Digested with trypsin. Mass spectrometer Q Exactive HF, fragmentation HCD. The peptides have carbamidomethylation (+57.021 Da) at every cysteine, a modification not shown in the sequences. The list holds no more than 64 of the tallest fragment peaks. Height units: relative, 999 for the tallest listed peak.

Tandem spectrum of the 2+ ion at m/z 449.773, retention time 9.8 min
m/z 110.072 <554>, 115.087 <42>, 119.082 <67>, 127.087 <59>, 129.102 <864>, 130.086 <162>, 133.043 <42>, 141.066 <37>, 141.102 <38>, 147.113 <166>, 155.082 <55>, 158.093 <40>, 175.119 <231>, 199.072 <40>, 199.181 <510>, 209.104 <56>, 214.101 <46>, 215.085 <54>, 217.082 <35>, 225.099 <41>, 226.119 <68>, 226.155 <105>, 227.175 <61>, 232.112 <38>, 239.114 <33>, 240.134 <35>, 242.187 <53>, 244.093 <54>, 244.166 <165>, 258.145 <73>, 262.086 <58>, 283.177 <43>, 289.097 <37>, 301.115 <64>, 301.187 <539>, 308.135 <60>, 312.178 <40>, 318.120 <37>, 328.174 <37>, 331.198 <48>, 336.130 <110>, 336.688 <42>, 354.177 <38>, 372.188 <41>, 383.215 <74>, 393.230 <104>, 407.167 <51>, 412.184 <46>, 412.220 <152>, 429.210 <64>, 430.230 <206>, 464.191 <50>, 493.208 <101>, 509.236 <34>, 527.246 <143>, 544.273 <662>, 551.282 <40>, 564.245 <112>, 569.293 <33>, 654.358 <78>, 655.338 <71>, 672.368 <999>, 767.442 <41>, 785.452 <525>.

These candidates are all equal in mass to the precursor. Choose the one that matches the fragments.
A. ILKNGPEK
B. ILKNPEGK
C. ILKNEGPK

It's C: ILKNEGPK.

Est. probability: 99%
Fragment matches:
127.087 → int GP-CO
129.102 → y1-H2O+
130.086 → y1-NH3+
147.113 → y1+
155.082 → int GP
199.181 → a2+
226.155 → b4-H2O++
227.175 → b2+
242.187 → int LK
244.093 → int NE
244.166 → y2+
283.177 → y3-H2O+
301.115 → int NEG
301.187 → y3+
328.174 → y6-NH3++
336.688 → y6++
354.177 → int KNE-H2O
372.188 → int KNE
393.230 → y7++
412.220 → y4-H2O+
429.210 → int KNEG
430.230 → y4+
527.246 → y5-NH3+
544.273 → y5+
654.358 → y6-H2O+
655.338 → y6-NH3+
672.368 → y6+
767.442 → y7-H2O+
785.452 → y7+